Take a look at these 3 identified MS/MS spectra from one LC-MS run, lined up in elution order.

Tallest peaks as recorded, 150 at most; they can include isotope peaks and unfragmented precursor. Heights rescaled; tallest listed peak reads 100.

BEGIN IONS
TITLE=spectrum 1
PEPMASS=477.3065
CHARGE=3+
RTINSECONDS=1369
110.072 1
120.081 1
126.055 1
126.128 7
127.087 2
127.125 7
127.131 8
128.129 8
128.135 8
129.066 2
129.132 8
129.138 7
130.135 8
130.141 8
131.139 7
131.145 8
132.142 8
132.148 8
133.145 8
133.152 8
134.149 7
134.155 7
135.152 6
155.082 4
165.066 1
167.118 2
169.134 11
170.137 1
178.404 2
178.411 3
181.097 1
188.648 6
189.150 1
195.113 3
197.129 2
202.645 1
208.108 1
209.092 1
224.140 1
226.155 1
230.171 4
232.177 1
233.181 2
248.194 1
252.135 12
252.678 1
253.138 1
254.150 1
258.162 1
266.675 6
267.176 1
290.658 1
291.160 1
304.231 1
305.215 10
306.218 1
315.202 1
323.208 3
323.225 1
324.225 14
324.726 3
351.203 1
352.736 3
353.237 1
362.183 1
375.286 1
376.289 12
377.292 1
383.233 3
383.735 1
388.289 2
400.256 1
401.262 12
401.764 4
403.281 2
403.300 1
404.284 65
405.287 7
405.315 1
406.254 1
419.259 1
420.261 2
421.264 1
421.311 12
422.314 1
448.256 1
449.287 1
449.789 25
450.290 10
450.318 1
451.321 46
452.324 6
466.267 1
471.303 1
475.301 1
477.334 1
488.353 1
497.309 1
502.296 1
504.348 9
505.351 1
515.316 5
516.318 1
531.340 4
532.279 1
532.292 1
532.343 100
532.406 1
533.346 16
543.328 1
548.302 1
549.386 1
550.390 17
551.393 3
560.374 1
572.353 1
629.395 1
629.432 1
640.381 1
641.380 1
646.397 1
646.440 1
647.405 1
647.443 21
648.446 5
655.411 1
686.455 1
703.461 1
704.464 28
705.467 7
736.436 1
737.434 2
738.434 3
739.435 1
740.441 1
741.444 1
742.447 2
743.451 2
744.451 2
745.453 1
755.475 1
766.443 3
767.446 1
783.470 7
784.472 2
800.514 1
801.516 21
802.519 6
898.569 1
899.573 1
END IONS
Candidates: {"(tmtpro)-VQPPGPVK(tmtpro)": "99%"}
Formula: C54[13C]14H114N12[15N]4O16; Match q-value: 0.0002; Precursor neutral mass: 1428.898 Da
Fragment assignments: 126.128 = reporter ion; 127.087 = internal PG-CO; 127.125 = reporter ion; 127.131 = reporter ion; 128.129 = reporter ion; 128.135 = reporter ion; 129.132 = reporter ion; 129.138 = reporter ion; 130.135 = reporter ion; 130.141 = reporter ion; 131.139 = reporter ion; 131.145 = reporter ion; 132.142 = reporter ion; 132.148 = reporter ion; 133.145 = reporter ion; 133.152 = reporter ion; 134.149 = reporter ion; 134.155 = reporter ion; 135.152 = reporter ion; 155.082 = internal PG; 167.118 = internal PP-CO; 169.134 = internal PV-CO; 170.137 = internal PV-CO iso1; 195.113 = internal PP; 197.129 = internal PV; 252.135 = internal PPG; 253.138 = internal PPG iso1; 254.150 = internal GPV; 305.215 = tag ion; 306.218 = tag ion iso1; 324.225 = y3++; 324.726 = y3++ iso1; 351.203 = internal PGPV; 352.736 = y4++; 353.237 = y4++ iso1; 376.289 = a1+; 377.292 = a1+ iso1; 401.262 = y5++; 401.764 = y5++ iso1; 404.284 = b1+; 405.287 = b1+ iso1; 448.256 = internal PPGPV; 449.789 = y6++; 450.290 = y6++ iso1; 451.321 = y1+; 452.324 = y1+ iso1; 471.303 = parent-H2O+++; 504.348 = a2+; 505.351 = a2+ iso1; 515.316 = b2-NH3+; 516.318 = b2-NH3+ iso1; 532.343 = b2+; 533.346 = b2+ iso1; 550.390 = y2+; 551.393 = y2+ iso1; 629.395 = b3+; 629.432 = y3-H2O+; 647.443 = y3+; 648.446 = y3+ iso1; 686.455 = y4-H2O+; 704.464 = y4+; 705.467 = y4+ iso1; 755.475 = a5+; 766.443 = b5-NH3+; 767.446 = b5-NH3+ iso1; 783.470 = b5+; 784.472 = b5+ iso1; 801.516 = y5+; 802.519 = y5+ iso1; 898.569 = y6+; 899.573 = y6+ iso1

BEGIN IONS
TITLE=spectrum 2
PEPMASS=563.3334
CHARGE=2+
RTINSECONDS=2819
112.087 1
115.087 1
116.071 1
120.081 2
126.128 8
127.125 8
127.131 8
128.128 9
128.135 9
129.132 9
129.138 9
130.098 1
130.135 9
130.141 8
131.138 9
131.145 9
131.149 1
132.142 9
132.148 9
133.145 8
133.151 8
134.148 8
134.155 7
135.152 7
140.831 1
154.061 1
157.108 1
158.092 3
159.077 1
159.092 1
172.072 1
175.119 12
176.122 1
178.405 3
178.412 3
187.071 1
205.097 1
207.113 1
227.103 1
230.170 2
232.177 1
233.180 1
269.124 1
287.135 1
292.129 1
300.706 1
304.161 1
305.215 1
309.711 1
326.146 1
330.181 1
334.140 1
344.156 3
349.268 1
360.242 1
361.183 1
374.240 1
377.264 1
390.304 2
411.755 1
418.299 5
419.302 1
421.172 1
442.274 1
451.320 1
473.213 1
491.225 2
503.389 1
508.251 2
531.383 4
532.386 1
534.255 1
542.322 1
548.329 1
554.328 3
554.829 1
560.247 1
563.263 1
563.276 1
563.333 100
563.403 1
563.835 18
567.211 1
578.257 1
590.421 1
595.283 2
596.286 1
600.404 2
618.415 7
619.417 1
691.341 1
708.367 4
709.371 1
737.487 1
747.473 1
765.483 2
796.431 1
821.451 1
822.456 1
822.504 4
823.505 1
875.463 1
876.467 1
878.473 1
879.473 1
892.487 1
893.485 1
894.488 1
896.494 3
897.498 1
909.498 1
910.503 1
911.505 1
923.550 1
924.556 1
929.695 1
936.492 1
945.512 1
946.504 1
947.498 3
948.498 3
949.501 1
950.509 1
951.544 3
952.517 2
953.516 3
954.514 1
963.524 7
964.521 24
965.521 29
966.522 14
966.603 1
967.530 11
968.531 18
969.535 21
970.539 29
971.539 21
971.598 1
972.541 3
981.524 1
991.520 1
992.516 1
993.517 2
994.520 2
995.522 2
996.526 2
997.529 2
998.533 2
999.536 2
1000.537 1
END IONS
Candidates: {"(tmtpro)-LLSFGER": "99%"}
Formula: C45[13C]7H85N11[15N]2O14; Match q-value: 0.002; Precursor neutral mass: 1124.652 Da
Fragment assignments: 112.087 = R-NH3 immonium; 120.081 = F immonium; 126.128 = reporter ion; 127.125 = reporter ion; 127.131 = reporter ion; 128.128 = reporter ion; 128.135 = reporter ion; 129.132 = reporter ion; 129.138 = reporter ion; 130.135 = reporter ion; 130.141 = reporter ion; 131.138 = reporter ion; 131.145 = reporter ion; 131.149 = reporter ion; 132.142 = reporter ion; 132.148 = reporter ion; 133.145 = reporter ion; 133.151 = reporter ion; 134.148 = reporter ion; 134.155 = reporter ion; 135.152 = reporter ion; 157.108 = y1-H2O+; 158.092 = y1-NH3+; 175.119 = y1+; 176.122 = y1+ iso1; 287.135 = y2-NH3+; 292.129 = internal SFG; 304.161 = y2+; 305.215 = tag ion; 334.140 = internal FGE; 344.156 = y3-NH3+; 361.183 = y3+; 390.304 = a1+; 418.299 = b1+; 419.302 = b1+ iso1; 421.172 = internal SFGE; 491.225 = y4-NH3+; 503.389 = a2+; 508.251 = y4+; 531.383 = b2+; 532.386 = b2+ iso1; 554.328 = parent-H2O++; 554.829 = parent-H2O++ iso1; 563.333 = parent++; 563.835 = parent++ iso1; 578.257 = y5-NH3+; 590.421 = a3+; 595.283 = y5+; 596.286 = y5+ iso1; 600.404 = b3-H2O+; 618.415 = b3+; 619.417 = b3+ iso1; 691.341 = y6-NH3+; 708.367 = y6+; 709.371 = y6+ iso1; 737.487 = a4+; 747.473 = b4-H2O+; 765.483 = b4+; 822.504 = b5+; 823.505 = b5+ iso1; 923.550 = a6+; 924.556 = a6+ iso1; 951.544 = b6+

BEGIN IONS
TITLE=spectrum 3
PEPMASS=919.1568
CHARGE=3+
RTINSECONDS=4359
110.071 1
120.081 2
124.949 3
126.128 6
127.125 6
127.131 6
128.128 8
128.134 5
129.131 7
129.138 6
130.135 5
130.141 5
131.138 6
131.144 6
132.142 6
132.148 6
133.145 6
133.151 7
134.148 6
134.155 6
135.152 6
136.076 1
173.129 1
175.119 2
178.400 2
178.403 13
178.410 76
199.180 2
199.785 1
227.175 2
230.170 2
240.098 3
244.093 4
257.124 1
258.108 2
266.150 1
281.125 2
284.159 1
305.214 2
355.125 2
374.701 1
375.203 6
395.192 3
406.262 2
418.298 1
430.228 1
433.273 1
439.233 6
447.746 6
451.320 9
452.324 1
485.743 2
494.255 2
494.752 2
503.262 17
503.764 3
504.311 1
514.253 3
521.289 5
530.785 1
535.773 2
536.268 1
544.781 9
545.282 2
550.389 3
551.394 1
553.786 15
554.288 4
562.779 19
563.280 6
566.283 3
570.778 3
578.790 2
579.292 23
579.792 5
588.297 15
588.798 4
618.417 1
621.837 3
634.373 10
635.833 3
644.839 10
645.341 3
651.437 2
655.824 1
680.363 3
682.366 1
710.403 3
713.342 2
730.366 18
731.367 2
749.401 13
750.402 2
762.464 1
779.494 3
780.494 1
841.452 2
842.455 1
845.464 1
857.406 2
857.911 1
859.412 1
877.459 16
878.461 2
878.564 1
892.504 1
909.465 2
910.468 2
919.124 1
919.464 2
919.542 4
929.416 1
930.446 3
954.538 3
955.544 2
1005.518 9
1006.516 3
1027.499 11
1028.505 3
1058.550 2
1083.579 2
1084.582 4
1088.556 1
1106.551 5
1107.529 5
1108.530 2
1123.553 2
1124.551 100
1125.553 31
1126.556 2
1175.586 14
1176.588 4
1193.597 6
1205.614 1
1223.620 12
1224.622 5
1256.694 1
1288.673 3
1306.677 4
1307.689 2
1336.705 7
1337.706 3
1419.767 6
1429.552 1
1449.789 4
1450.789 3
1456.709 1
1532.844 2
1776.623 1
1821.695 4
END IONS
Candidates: {"(tmtpro)-TDLDQQTSILIVPPAEPGAC(cam)AVR": "99%"}
Formula: C113[13C]7H200N30[15N]2O39S; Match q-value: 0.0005; Precursor neutral mass: 2754.449 Da
Fragment assignments: 126.128 = reporter ion; 127.125 = reporter ion; 127.131 = reporter ion; 128.128 = reporter ion; 128.134 = reporter ion; 129.131 = reporter ion; 129.138 = reporter ion; 130.135 = reporter ion; 130.141 = reporter ion; 131.138 = reporter ion; 131.144 = reporter ion; 132.142 = reporter ion; 132.148 = reporter ion; 133.145 = reporter ion; 133.151 = reporter ion; 134.148 = reporter ion; 134.155 = reporter ion; 135.152 = reporter ion; 175.119 = y1+; 199.180 = internal IL-CO; 227.175 = internal IL; 244.093 = internal DQ; 257.124 = internal QQ; 266.150 = internal PPA; 305.214 = tag ion; 395.192 = internal PPAE; 406.262 = b1+; 430.228 = internal QTSI; 514.253 = y10++; 521.289 = b2+; 562.779 = y11++; 563.280 = y11++ iso1; 634.373 = b3+; 713.342 = y7-NH3+; 730.366 = y7+; 731.367 = y7+ iso1; 749.401 = b4+; 750.402 = b4+ iso1; 859.412 = y8+; 877.459 = b5+; 878.461 = b5+ iso1; 930.446 = y9+; 1005.518 = b6+; 1006.516 = b6+ iso1; 1027.499 = y10+; 1028.505 = y10+ iso1; 1088.556 = b7-H2O+; 1107.529 = y11-NH3+; 1108.530 = y11-NH3+ iso1; 1124.551 = y11+; 1125.553 = y11+ iso1; 1126.556 = y11+ iso2; 1193.597 = b8+; 1205.614 = y12-H2O+; 1223.620 = y12+; 1224.622 = y12+ iso1; 1288.673 = b9-H2O+; 1306.677 = b9+; 1307.689 = b9+ iso1; 1336.705 = y13+; 1337.706 = y13+ iso1; 1419.767 = b10+; 1449.789 = y14+; 1450.789 = y14+ iso1; 1532.844 = b11+

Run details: Organism of origin: Homo sapiens. HCT116 NP-40 lysates treated 30 min with 1 mM metabolite or water, heated 48-58 °C, soluble fraction pooled, SP3 trypsin/LysC digestion, TMTpro labelling, basic RP fractionation (12 fractions), nanoLC-MS/MS on Orbitrap Fusion Lumos, HCD MS2. Experimental condition: strain: HCT116; material: cell lysate; extract: soluble fraction after 48-58 °C heat gradient; multiplexed treatments: water control, O-acetyl-ADP-ribose, ADP-ribose, nicotinamide, NAD, AMP (1 mM each). The peptides come from proteins digested with trypsin. The peptide ions were fragmented by HCD; the mass spectrometer was Orbitrap Fusion Lumos.